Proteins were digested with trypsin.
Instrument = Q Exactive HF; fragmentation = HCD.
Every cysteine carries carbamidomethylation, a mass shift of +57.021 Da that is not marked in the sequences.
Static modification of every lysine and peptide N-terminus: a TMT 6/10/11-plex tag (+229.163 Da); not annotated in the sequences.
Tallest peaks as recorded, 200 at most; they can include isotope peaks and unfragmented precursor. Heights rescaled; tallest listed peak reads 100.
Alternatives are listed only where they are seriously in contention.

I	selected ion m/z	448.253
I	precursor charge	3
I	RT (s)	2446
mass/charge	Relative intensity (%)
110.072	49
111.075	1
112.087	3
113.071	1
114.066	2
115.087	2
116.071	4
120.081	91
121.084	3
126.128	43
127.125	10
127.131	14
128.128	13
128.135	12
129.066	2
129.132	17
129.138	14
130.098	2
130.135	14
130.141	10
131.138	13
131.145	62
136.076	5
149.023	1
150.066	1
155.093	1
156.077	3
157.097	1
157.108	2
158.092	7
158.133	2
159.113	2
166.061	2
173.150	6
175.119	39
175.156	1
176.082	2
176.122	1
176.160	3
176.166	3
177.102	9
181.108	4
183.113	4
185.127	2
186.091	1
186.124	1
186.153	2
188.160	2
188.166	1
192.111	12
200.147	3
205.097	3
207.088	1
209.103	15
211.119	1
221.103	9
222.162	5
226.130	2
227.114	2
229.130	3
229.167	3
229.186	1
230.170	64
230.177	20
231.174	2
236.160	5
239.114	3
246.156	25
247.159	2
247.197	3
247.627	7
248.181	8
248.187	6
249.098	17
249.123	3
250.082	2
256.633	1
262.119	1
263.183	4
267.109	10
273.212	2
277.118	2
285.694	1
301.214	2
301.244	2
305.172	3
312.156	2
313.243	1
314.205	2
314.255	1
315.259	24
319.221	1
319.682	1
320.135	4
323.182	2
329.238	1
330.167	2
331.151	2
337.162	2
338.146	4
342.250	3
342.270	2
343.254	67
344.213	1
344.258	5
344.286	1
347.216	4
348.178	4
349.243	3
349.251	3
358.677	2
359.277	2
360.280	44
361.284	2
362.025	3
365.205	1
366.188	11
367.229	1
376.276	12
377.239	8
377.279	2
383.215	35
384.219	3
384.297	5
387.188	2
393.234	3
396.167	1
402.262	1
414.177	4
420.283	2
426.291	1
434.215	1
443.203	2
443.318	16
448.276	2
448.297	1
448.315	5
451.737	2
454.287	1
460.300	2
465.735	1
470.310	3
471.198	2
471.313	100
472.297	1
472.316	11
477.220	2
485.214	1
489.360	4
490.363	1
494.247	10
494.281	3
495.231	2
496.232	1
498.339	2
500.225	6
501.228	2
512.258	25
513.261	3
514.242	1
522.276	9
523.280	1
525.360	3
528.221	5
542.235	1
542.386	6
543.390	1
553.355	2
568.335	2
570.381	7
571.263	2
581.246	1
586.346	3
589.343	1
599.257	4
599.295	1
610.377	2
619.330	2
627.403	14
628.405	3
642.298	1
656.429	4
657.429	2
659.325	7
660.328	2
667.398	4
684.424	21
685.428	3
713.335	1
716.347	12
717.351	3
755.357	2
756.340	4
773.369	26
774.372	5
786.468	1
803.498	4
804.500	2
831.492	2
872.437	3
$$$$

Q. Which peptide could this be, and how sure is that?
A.
- LQVGGFEHAR: high, 99%

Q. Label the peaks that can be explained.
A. 110.072 (imm H), 111.075 (imm H+i), 112.087 (imm R-17), 120.081 (imm F), 121.084 (imm F+i), 126.128 (reporter), 127.125 (reporter), 127.131 (reporter), 128.128 (reporter), 128.135 (reporter), 129.132 (reporter), 129.138 (reporter), 130.135 (reporter), 130.141 (reporter), 131.138 (reporter), 131.145 (reporter), 157.097 (internal VG), 157.108 (y1-18), 158.092 (y1-17), 175.119 (y1), 176.122 (y1+i), 177.102 (internal GF-28), 181.108 (internal HA-28), 192.111 (y3^2), 205.097 (internal GF), 209.103 (internal HA), 229.130 (y2-17), 230.170 (intact tag), 231.174 (intact tag+i), 239.114 (internal EH-28), 246.156 (y2), 247.159 (y2+i), 247.627 (y4-18^2), 249.098 (internal EH-18), 249.123 (internal FE-28), 256.633 (y4^2), 262.119 (internal GGF), 267.109 (internal EH), 277.118 (internal FE), 315.259 (a1), 320.135 (internal EHA-18), 330.167 (y5^2), 338.146 (internal EHA), 343.254 (b1), 344.258 (b1+i), 358.677 (y6^2), 365.205 (y3-18), 366.188 (y3-17), 383.215 (y3), 384.219 (y3+i), 387.188 (y7^2), 396.167 (internal FEH-18), 414.177 (internal FEH), 443.318 (a2), 454.287 (b2-17), 471.198 (internal GFEH), 471.313 (b2), 472.316 (b2+i), 485.214 (internal FEHA), 494.247 (y4-18), 495.231 (y4-17), 496.232 (y4-17+i), 512.258 (y4), 513.261 (y4+i), 542.386 (a3), 543.390 (a3+i), 553.355 (b3-17), 570.381 (b3), 610.377 (b4-17), 627.403 (b4), 628.405 (b4+i), 642.298 (y5-17), 656.429 (a5), 657.429 (a5+i), 659.325 (y5), 660.328 (y5+i), 667.398 (b5-17), 684.424 (b5), 685.428 (b5+i), 716.347 (y6), 717.351 (y6+i), 755.357 (y7-18), 756.340 (y7-17), 773.369 (y7), 774.372 (y7+i), 803.498 (a6), 804.500 (a6+i), 831.492 (b6), 872.437 (y8)

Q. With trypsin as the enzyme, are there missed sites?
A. None present.